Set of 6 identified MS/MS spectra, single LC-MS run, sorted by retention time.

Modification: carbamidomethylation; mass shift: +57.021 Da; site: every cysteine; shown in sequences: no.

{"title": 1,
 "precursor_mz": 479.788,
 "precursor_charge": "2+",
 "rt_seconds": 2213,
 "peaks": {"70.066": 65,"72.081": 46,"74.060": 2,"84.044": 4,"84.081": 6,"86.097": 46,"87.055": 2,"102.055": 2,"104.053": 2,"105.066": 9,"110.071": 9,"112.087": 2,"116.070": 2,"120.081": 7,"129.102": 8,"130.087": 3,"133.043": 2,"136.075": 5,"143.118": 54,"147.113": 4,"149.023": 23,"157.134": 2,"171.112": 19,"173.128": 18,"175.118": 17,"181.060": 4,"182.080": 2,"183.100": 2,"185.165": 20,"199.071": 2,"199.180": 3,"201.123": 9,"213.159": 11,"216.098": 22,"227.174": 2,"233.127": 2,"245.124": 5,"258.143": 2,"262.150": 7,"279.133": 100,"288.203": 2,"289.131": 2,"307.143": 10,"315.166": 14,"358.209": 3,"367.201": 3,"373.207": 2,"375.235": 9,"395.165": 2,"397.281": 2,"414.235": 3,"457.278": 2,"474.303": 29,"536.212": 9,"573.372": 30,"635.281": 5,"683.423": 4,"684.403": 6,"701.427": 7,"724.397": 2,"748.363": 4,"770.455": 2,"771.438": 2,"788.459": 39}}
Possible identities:
  AVSQVVLSR (0.99)
Elemental formula: C41H75N13O13 | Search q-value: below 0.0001
Annotated peaks: 175.118 (y1+), 262.150 (y2+), 375.235 (y3+), 474.303 (y4+), 573.372 (y5+), 701.427 (y6+), 788.459 (y7+), 171.112 (b2+), 258.143 (b3+), 245.124 (y2-NH3+), 358.209 (y3-NH3+), 457.278 (y4-NH3+), 683.423 (y6-H2O+), 684.403 (y6-NH3+), 770.455 (y7-H2O+), 771.438 (y7-NH3+), 143.118 (a2+), 173.128 (internal LS-CO), 185.165 (internal VL-CO), 201.123 (internal LS), 213.159 (internal VL), 216.098 (internal SQ), 315.166 (internal VSQ), 414.235 (internal VSQV), 72.081 (imm V), 84.044 (imm Q-NH3), 86.097 (imm L/I), 112.087 (imm R-NH3)

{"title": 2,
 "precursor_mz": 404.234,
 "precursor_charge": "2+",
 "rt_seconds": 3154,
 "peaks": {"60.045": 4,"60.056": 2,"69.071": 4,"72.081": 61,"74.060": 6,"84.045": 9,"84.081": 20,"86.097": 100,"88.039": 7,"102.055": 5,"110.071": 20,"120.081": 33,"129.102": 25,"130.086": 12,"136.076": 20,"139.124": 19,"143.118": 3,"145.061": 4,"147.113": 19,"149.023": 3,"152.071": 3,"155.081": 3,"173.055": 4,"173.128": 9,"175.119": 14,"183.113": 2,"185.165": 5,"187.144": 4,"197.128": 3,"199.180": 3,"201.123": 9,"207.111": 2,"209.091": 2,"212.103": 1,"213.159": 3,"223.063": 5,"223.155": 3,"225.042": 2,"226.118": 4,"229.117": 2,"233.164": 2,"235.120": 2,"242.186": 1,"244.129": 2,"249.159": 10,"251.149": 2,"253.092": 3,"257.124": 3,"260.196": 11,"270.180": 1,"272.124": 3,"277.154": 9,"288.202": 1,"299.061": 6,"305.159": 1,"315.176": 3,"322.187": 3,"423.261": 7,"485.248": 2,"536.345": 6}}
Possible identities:
  DGVIYIK (0.98)
Elemental formula: C38H62N8O11 | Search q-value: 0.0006
Annotated peaks: 147.113 (y1+), 260.196 (y2+), 423.261 (y3+), 536.345 (y4+), 173.055 (b2+), 272.124 (b3+), 129.102 (y1-H2O+), 130.086 (y1-NH3+), 242.186 (y2-H2O+), 88.039 (a1+), 145.061 (a2+), 244.129 (a3+), 185.165 (internal VI-CO), 213.159 (internal VI), 249.159 (internal IY-CO), 270.180 (internal GVI), 277.154 (internal IY), 72.081 (imm V), 84.081 (imm K-NH3), 86.097 (imm L/I), 136.076 (imm Y)

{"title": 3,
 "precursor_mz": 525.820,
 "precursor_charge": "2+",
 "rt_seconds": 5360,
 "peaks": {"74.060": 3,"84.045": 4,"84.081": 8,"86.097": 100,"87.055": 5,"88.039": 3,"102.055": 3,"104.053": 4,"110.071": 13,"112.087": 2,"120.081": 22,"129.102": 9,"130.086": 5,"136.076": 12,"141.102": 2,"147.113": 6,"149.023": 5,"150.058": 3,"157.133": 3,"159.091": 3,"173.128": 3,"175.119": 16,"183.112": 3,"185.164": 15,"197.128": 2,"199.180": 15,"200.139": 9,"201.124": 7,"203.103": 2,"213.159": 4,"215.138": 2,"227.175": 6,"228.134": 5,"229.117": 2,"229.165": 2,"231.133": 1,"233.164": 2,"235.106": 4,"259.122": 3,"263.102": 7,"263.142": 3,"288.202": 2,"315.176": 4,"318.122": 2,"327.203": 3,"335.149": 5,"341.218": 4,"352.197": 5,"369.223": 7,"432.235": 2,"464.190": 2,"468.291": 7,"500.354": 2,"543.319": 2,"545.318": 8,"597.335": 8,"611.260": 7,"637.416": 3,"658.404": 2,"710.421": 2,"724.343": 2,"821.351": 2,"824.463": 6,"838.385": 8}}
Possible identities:
  LLNIEVPPR (0.99)
Elemental formula: C48H83N13O13 | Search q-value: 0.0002
Annotated peaks: 175.119 (y1+), 369.223 (y3+), 468.291 (y4+), 597.335 (y5+), 710.421 (y6+), 824.463 (y7+), 227.175 (b2+), 341.218 (b3+), 352.197 (y3-NH3+), 199.180 (a2+), 197.128 (internal VP), 200.139 (internal LN-CO), 201.124 (internal EV-CO), 228.134 (internal LN), 229.117 (internal EV), 84.045 (imm E-H2O), 86.097 (imm L/I), 87.055 (imm N), 102.055 (imm E), 112.087 (imm R-NH3)
Probably co-isolated: LVNLFECR [z=2] - 213.159 (b2+), 327.203 (b3+), 335.149 (y2+), 464.190 (y3+), 611.260 (y4+), 724.343 (y5+), 838.385 (y6+)

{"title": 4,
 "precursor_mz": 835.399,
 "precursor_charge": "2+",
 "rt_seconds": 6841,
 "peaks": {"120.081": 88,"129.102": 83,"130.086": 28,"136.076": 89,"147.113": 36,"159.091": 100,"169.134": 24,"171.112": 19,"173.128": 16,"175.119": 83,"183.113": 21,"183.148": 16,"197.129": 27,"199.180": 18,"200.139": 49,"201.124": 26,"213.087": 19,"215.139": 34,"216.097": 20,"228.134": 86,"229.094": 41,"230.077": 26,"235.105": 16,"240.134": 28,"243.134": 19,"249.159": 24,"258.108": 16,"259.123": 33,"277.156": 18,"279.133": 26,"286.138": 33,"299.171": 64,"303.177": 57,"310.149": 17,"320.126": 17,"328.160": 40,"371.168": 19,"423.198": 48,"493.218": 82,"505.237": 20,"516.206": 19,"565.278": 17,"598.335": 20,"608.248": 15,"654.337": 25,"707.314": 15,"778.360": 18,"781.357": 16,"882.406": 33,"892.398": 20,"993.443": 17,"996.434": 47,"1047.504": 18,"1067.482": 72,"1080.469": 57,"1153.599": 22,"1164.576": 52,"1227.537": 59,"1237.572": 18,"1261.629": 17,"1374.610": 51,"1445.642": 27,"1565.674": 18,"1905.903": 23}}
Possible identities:
  VADFGLANTFESDQR (0.99)
Elemental formula: C72H108N20O26 | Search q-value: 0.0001
Annotated peaks: 175.119 (y1+), 303.177 (y2+), 505.237 (y4+), 781.357 (y6+), 882.406 (y7+), 996.434 (y8+), 1067.482 (y9+), 1237.572 (y11+), 171.112 (b2+), 286.138 (b3+), 299.171 (internal LAN), 320.126 (internal DFG), 120.081 (imm F)

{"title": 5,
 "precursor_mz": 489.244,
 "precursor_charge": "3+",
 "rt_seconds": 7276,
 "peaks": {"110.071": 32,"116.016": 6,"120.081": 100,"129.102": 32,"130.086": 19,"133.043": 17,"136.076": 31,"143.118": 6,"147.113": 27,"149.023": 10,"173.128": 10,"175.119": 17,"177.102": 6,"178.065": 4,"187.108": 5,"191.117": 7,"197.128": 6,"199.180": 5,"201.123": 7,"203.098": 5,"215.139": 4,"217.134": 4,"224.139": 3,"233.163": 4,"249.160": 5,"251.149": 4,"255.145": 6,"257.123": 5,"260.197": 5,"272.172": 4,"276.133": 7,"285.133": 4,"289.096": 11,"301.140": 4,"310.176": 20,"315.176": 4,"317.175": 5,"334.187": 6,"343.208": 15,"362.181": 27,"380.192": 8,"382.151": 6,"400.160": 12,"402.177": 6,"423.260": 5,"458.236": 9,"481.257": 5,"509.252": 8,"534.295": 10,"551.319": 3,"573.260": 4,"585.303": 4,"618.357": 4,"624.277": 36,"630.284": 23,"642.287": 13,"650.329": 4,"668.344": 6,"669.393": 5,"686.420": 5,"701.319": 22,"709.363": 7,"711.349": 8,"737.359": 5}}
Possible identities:
  ELHFDICQLYK (0.99)
Elemental formula: C67H100N16O19S | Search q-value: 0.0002
Annotated peaks: 147.113 (y1+), 310.176 (y2+), 423.260 (y3+), 551.319 (y4+), 711.349 (y5+), 380.192 (b3+), 642.287 (b5+), 129.102 (y1-H2O+), 130.086 (y1-NH3+), 534.295 (y4-NH3+), 362.181 (b3-H2O+), 509.252 (b4-H2O+), 624.277 (b5-H2O+), 737.359 (b6-H2O+), 215.139 (a2+), 251.149 (internal LH), 285.133 (internal HF), 289.096 (internal CQ), 400.160 (internal HFD), 110.071 (imm H), 120.081 (imm F), 133.043 (imm C(cam)), 136.076 (imm Y)

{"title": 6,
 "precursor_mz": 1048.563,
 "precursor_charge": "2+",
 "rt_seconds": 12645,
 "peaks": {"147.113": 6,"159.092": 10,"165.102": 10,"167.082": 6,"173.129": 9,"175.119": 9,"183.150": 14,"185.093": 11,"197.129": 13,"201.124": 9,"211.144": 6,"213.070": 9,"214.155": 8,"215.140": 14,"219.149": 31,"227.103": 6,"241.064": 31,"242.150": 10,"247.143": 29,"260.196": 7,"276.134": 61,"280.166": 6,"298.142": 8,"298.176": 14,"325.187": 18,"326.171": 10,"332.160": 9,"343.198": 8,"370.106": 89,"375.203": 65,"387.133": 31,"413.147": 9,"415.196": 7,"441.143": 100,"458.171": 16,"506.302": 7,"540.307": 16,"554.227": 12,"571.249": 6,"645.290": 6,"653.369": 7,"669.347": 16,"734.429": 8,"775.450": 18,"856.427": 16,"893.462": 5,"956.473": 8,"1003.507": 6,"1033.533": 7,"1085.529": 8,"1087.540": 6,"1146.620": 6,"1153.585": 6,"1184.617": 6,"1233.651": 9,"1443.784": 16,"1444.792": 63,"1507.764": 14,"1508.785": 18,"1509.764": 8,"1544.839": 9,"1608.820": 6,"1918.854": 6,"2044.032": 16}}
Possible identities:
  VFQITPLSLEEWFM[Oxidation]VIK (0.99)
Elemental formula: C101H154N20O26S | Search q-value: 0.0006
Annotated peaks: 147.113 (y1+), 260.196 (y2+), 506.302 (y4+), 653.369 (y5+), 1507.764 (y12+), 1608.820 (y13+), 247.143 (b2+), 375.203 (b3+), 775.450 (y6-CH4SO+), 1033.533 (y8-CH4SO+), 1146.620 (y9-CH4SO+), 1233.651 (y10-CH4SO+), 1443.784 (y12-CH4SO+), 1544.839 (y13-CH4SO+), 219.149 (a2+), 159.092 (imm W)

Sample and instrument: The sample under study is from Schistosoma mansoni. Recorded for this sample: material: male head; time: adult, 45 days after mouse infection; sex: male. The digest was prepared with trypsin.